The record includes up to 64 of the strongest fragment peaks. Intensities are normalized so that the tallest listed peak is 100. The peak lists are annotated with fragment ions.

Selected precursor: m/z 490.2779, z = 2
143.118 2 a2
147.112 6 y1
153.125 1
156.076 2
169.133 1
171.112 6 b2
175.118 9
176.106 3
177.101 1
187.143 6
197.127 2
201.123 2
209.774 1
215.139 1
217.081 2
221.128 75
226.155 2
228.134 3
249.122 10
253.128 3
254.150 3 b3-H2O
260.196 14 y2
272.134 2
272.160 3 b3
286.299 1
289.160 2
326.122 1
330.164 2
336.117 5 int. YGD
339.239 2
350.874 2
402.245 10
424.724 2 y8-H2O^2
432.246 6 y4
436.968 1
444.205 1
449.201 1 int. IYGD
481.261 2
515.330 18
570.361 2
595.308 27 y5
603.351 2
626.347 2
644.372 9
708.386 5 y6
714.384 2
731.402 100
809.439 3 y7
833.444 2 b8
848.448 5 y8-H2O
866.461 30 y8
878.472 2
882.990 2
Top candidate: IGTIYGDLK
Match confidence: 99%
Modified residues: none | Formula: C45H74N10O14 | Precursor error: +2.7 ppm | Matched intensity: 29% | Bond coverage: 7 of 8 | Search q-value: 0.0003 | Species: Homo sapiens | Peptide ends: one end was not made by the enzyme | Order not shown by the fragments: G6-D7

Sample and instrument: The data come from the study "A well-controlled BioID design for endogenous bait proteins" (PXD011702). The origin of the sample is Homo sapiens. Sample conditions: strain: HCT116; material: cells; treatment: doxorubicin and biotin; dose: doxorubicin 1 µM; biotin 50 µM; time: 24 h; medium: McCoy's 5A with dialyzed FBS; extract: streptavidin enrichment of biotinylated proteins. The proteins were cleaved with trypsin. Instrument of acquisition: Q Exactive. Fragment m/z values are singly charged equivalents where a charge could be assigned, and as recorded otherwise.